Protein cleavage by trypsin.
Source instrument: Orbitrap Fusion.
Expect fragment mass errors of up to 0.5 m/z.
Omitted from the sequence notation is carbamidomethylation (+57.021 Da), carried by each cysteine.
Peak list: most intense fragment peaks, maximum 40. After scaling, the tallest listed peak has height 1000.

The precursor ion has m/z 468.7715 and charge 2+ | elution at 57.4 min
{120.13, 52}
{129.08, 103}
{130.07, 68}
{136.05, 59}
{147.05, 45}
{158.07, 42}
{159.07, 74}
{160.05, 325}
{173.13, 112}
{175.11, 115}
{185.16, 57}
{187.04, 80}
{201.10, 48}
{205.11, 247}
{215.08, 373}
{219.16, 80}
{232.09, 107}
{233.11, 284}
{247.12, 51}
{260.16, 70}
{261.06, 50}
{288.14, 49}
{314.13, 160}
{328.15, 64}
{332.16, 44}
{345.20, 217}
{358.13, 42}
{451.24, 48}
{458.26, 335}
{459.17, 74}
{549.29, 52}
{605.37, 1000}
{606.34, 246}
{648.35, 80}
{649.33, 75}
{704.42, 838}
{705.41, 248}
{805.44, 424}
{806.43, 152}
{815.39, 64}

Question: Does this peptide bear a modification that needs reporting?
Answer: Modifications to report: none.

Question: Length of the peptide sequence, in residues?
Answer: 8 amino acid residues.

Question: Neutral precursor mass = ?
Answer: A neutral mass of 935.528 Da follows from (m/z − 1.00728) × 2.

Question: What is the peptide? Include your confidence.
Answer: MTVFLLGR
Match confidence: 0.99

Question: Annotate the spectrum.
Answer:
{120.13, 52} [Imm-F]
{129.08, 103} [none]
{130.07, 68} [none]
{136.05, 59} [none]
{147.05, 45} [none]
{158.07, 42} [y1-NH3+]
{159.07, 74} [none]
{160.05, 325} [none]
{173.13, 112} [none]
{175.11, 115} [y1+]
{185.16, 57} [none]
{187.04, 80} [none]
{201.10, 48} [none]
{205.11, 247} [a2+]
{215.08, 373} [b2-H2O+]
{219.16, 80} [none]
{232.09, 107} [y2+]
{233.11, 284} [b2+]
{247.12, 51} [none]
{260.16, 70} [none]
{261.06, 50} [none]
{288.14, 49} [none]
{314.13, 160} [b3-H2O+]
{328.15, 64} [y3-NH3+]
{332.16, 44} [b3+]
{345.20, 217} [y3+]
{358.13, 42} [none]
{451.24, 48} [a4+]
{458.26, 335} [y4+]
{459.17, 74} [y4+ 13C]
{549.29, 52} [none]
{605.37, 1000} [y5+]
{606.34, 246} [y5+ 13C]
{648.35, 80} [none]
{649.33, 75} [none]
{704.42, 838} [y6+]
{705.41, 248} [b6+]
{805.44, 424} [y7+]
{806.43, 152} [y7+ 13C]
{815.39, 64} [none]

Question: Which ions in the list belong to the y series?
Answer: y1, y2, y3, y4, y5, y6 and y7.